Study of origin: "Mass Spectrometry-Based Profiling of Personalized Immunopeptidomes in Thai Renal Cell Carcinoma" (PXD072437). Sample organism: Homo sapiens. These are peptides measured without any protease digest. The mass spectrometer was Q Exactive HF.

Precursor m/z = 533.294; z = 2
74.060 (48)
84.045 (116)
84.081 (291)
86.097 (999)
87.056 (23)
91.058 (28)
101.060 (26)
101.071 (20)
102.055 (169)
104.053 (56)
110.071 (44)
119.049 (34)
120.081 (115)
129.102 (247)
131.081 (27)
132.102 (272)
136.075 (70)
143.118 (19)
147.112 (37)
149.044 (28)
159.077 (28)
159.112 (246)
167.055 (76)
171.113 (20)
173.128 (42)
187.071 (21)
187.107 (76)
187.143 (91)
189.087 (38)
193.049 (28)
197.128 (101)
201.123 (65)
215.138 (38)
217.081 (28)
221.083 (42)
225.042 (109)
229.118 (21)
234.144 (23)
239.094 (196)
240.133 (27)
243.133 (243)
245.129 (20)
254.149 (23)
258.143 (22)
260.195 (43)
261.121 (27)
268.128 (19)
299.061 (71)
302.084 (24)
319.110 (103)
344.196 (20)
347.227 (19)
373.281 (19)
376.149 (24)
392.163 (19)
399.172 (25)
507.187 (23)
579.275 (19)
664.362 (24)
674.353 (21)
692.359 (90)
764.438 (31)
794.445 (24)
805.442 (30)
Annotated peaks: 132.102: y1, 258.143: b2, 579.275: b5, 692.359: b6, 805.442: b7, 243.133: y2-H2O, 240.133: b2-H2O, 674.353: b6-H2O, 664.362: a6, 84.045: imm(E-H2O), 84.081: imm(K-NH3), 86.097: imm(L/I), 102.055: imm(E), 136.075: imm(Y)
Possible sequences:
1. KEYASLIEL (99%)
Elemental formula: C49H80N10O16
Calculated mass: 1064.5754 Da
Backbone bonds with an ion: 5 of 8
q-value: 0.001
From protein: Nesprin-1 (SYNE1, Q8NF91)
Residues: 4674-4682
Taxon: Homo sapiens
Residues whose order the peaks leave open: K1-E2, Y3-S5